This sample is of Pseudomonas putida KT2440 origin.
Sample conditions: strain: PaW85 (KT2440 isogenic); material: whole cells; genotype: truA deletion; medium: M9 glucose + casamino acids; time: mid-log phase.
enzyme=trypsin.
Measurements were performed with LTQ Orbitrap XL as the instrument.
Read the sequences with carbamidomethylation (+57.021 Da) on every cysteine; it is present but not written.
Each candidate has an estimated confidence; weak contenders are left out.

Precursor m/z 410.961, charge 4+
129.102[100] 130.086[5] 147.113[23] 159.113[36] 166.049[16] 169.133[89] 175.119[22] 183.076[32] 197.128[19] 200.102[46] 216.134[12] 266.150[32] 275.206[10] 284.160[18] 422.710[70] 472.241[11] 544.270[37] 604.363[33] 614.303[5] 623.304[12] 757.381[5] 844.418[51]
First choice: AQPVSAGSVSSEHEKK - very high
Modifications: none
Formula: C68H113N21O26
Calculated monoisotopic mass: 1639.8166 Da
Share of listed intensity explained: 83%
Bonds covered: 8 of 15
Protein match: 2-oxoglutarate dehydrogenase E1 component (sucA, Q88FA9)
Taxon: Pseudomonas putida
Observed mass: 1639.815 Da
Peak assignments: y(1)-H2O = 129.10, y(1)-NH3 = 130.09, y(1) = 147.11, int PV-CO = 169.13, b(2)-NH3 = 183.08, int PV = 197.13, b(2) = 200.10, int PVS-H2O = 266.15, y(2) = 275.21, int PVS = 284.16, y(7)++ = 422.71, y(8)++ = 472.24, y(10)++ = 544.27, y(12)-H2O++ = 614.30, y(12)++ = 623.30, y(6) = 757.38, y(7) = 844.42